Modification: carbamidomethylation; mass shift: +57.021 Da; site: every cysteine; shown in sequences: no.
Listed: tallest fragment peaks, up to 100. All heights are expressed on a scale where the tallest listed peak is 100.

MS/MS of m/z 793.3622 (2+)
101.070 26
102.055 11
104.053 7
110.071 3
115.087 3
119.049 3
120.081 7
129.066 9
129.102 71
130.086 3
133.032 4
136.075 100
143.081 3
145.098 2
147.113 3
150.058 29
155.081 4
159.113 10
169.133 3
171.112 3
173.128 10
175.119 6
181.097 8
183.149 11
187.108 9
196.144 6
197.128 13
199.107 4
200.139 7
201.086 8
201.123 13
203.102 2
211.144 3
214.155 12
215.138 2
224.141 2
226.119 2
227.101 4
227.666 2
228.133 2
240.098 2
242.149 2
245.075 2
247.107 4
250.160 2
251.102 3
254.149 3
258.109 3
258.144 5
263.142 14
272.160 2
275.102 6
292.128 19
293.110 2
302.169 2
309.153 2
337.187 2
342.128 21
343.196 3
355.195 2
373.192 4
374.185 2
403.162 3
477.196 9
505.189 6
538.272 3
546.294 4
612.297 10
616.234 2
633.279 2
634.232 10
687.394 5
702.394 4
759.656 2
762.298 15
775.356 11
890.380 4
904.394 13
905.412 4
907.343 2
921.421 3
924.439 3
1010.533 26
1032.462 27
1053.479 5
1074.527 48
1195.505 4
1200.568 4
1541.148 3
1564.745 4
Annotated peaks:
- y(1), 150.058
- y(2), 263.142
- b(2), 143.081
- b(6), 612.297
- b(7), 775.356
- b(8), 904.394
- b(9), 1032.462
- b(10), 1195.505
- b(3)-NH3, 254.149
- a(2), 115.087
- int. KPE-H2O, 337.187
- int. PED, 342.128
- int. KPE, 355.195
- int. PEDY, 505.189
- int. PEDYE, 634.232
- immonium Q, 101.070
- immonium E, 102.055
- immonium M, 104.053
- immonium Y, 136.075
Sequence: AAKPEDYEQYQLM [0.99]
Mods: none; Error: -2.0 ppm; Explained intensity: 39%; Cleavages seen: 8 of 12; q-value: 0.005; Protein match: Multiple sugar transport system substrate-binding protein (HMPREF9195_01391, A0AA87NRL8); Measured neutral mass: 1584.710 Da; Specificity: one end was not made by the enzyme; Residues whose order the peaks leave open: K3-D6

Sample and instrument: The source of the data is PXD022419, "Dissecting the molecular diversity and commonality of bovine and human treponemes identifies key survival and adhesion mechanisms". Sample conditions: material: cell pellet. Protease for the digest: trypsin. MS/MS acquired on Q Exactive.